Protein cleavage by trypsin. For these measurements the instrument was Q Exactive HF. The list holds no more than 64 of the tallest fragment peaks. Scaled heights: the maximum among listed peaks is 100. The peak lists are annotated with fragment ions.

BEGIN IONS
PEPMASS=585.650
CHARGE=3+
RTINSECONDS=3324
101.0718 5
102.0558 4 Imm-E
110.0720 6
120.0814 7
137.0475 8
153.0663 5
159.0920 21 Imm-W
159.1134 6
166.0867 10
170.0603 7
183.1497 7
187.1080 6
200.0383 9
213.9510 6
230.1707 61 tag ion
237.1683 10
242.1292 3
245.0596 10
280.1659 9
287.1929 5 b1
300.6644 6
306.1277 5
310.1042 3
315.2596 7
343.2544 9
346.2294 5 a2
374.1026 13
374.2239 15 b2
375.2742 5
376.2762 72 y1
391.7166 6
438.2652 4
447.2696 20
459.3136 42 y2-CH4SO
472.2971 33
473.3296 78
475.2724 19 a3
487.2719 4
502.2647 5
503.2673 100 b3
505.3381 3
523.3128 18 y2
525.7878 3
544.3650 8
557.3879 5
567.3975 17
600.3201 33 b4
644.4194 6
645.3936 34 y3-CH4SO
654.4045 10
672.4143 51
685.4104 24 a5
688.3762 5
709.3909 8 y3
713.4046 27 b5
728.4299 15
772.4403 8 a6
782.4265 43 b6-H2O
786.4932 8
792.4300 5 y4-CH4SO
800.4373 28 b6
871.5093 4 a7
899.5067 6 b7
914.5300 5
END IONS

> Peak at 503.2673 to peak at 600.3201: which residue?
Observed difference: 97.0528. Matching residue: proline (P). Residue mass: 97.0528.

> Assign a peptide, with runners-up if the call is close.
[+229.1629]-GSEPISVM[+15.9949]WM[+15.9949]K[+229.1629]
Probability correct: 99%

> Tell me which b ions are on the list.
b1, b2, b3, b4, b5, b6 and b7.

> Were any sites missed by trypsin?
None were missed.

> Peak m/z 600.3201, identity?
What appears at m/z 600.3201 is b4, namely the first 4 residues (GSEP), charge 1+.

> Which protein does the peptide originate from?
Titin (Ttn, A2ASS6), residues 4837 to 4847.